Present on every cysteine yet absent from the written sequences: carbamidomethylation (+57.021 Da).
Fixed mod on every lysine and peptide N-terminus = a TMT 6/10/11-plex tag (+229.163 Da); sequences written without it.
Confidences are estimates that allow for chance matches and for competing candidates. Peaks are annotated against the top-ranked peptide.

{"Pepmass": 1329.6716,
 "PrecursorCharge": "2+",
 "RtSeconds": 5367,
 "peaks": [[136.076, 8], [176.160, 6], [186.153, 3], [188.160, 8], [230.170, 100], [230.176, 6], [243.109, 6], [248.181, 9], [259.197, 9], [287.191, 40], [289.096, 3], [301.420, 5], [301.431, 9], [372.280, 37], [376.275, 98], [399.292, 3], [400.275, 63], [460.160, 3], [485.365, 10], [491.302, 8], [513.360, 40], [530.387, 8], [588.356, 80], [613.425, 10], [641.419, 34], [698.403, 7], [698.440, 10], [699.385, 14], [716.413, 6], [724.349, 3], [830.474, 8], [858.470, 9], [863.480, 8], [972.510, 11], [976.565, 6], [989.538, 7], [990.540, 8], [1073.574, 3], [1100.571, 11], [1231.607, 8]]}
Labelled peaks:
376.28 y1 +K
491.30 y2 +D
588.36 y3 +P
716.41 y4 +Q
863.48 y5 +F
976.57 y6 +L
287.19 b1 +G
400.28 b2 +I
513.36 b3 +L
641.42 b4 +Q
698.44 b5 +G
858.47 b6 +C
972.51 b7 +N
1100.57 b8 +Q
1231.61 b9 +M
698.40 y4-H2O
699.39 y4-NH3
259.20 a1
372.28 a2
485.37 a3
613.43 a4
830.47 a6
243.11 internal NQ
289.10 internal CAG
460.16 internal QGCN
136.08 immonium Y
230.17 whole tag
Potential peptides:
1) GILQGCNQMCAGYLFQPDK, probability 0.99
PTMs: only the fixed ones | Monoisotopic mass: 2657.3170 Da | Precursor error: +4.4 ppm | Explained intensity: 89% | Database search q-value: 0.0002 | Protein: Glutamate decarboxylase 1 (Gad1, P48318) | Protein positions: 421-439 | Taxon: Mus musculus | Measured neutral mass: 2657.329 Da | Residues the ladder does not order: C10-Y13

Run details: Taxon: Mus musculus. The sample: run type: fraction series; material: hippocampus; time: 12 months of age; extract: RIPA-insoluble fraction (8 M urea, 2% SDS); tmt mix: wild type and N40K transgenic; fraction: 25. Cleaved with trypsin. Measured on Q Exactive HF (HCD).